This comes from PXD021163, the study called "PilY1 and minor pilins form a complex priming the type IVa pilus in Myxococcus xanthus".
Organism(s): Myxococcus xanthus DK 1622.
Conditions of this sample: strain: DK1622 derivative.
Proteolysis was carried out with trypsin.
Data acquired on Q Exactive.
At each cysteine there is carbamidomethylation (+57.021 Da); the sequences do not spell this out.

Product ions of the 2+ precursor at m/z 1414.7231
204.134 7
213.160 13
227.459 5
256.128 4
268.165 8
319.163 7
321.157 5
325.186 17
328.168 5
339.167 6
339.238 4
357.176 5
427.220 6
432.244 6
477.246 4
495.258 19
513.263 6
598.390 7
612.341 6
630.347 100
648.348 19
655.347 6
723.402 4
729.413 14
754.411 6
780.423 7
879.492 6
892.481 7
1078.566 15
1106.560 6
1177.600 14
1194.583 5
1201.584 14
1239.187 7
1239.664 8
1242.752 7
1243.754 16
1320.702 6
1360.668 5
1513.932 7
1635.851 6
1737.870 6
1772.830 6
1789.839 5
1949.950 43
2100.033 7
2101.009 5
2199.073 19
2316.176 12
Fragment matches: y2 +GK 204.13, y3 +D 319.16, y4 +L 432.24, y6 +PT 630.35, y7 +V 729.41, y8 +Y 892.48, y9 +W 1078.57, y22^2 1201.58, b2 +VL 213.16, b6 655.35, b7 +V 754.41, b16 1635.85, b19 +DWY 2100.03, b20 +V 2199.07, y6-18 612.34, y16-17 1772.83, int. PMV 328.17, int. PTLD 427.22
Top candidate: VLVDPMVVDASGHTTIDWYVPTLDGK (probable, 90%)
PTMs: none
Formula: C128H198N30O40S
Monoisotopic mass: 2827.4102 Da
Precursor error: +7.6 ppm
Explained intensity: 47%
Bond coverage: 12 of 25
From protein: prolyl oligopeptidase (MXAN_3129, Q1D7P1)
Taxon: Myxococcus xanthus
Neutral mass: 2827.432 Da
Order not fixed by the main ion series: V1-L2, V3-D4, P5-M6, V8-I16, P21-T22, G25-K26